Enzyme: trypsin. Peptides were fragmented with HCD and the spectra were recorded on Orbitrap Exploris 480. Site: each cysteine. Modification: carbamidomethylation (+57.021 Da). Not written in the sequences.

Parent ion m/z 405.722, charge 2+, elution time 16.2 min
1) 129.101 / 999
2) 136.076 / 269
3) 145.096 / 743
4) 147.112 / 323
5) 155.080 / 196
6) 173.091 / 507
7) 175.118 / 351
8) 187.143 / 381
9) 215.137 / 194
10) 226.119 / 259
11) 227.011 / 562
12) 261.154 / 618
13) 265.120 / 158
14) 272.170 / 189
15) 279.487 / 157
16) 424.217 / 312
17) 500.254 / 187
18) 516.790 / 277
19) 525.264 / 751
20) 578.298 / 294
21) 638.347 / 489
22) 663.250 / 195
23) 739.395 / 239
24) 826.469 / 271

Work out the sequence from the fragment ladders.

Precursor at m/z 405.722 and 2+, hence neutral mass 809.429 Da.

Start at 19.018 (water plus a proton) and follow the y series from the C-terminus:
y1 147.112: +128.094 = K
y2 261.154: +114.042 = N
y3 424.217: +163.063 = Y
y4 525.264: +101.047 = T
y5 638.347: +113.083 = L/I
y6 739.395: +101.048 = T
Remainder from the last y ion to MH+: 71.04 = A

Spectrum assigned to ATLTYNK (calc. 809.428 Da). Note that the steps do not separate L from I.

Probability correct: 0.99
Assignments: 129.101 [y1-18], 525.264 [y4], 145.096 [a2], 261.154 [y2], 173.091 [b2], 638.347 [y5], 187.143 [TL-28 internal], 147.112 [y1], 424.217 [y3], 136.076 [imm Y], 739.395 [y6], 155.080 [b2-18], 215.137 [TL internal]